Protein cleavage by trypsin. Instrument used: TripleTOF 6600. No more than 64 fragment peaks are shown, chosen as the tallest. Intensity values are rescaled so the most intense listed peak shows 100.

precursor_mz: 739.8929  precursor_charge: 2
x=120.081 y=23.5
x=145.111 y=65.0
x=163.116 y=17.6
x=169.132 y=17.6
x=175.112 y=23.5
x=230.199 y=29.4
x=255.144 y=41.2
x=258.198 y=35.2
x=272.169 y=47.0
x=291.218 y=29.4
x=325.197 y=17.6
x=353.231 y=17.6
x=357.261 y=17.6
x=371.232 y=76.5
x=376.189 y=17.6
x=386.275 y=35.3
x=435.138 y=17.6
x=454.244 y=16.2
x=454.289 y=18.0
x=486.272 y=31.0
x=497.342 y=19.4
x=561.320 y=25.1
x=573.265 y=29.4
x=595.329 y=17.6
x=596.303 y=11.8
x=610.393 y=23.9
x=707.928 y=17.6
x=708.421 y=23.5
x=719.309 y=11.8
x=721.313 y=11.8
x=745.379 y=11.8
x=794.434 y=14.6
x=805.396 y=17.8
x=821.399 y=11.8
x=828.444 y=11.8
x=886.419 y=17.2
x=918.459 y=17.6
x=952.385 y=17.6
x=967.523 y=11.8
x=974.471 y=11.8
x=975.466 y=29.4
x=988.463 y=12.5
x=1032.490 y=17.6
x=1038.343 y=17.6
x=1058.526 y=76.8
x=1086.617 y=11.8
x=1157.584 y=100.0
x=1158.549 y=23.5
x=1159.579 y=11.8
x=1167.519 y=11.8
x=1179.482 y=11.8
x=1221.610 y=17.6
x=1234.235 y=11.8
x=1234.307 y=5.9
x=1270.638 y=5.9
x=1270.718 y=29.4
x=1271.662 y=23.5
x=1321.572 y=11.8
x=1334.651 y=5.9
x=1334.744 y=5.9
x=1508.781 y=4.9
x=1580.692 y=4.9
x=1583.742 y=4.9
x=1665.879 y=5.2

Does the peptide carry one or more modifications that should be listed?
Yes: an iTRAQ 4-plex tag on the N-terminus and oxidation on M3.

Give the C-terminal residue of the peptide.
Residue: arginine (R).

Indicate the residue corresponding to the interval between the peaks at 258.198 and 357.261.
Difference 99.063, in line with valine (V) (residue mass 99.068).

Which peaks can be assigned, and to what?
y2: 272.17
y3: 371.23
y4: 486.27
y7: 805.40
y8: 918.46
y9: 975.47
y11: 1221.61
b1: 258.20
b2: 357.26
b4: 561.32
y2-NH3: 255.14
y3-H2O: 353.23
y10-CH4SO: 1058.53
y11-CH4SO: 1157.58
a1: 230.20
imm. F: 120.08
intact tag: 145.11

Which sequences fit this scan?
(+144.10)-IVM(+15.99)GLFGDDVPR - secure

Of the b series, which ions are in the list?
b1, b2 and b4.

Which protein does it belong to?
Peptidyl-prolyl cis-trans isomerase (COLO4_23102, A0A1R3IIA5), residues 106 to 117.

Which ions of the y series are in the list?
y2, y3, y4, y7, y8, y9 and y11.

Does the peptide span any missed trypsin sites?
There are none.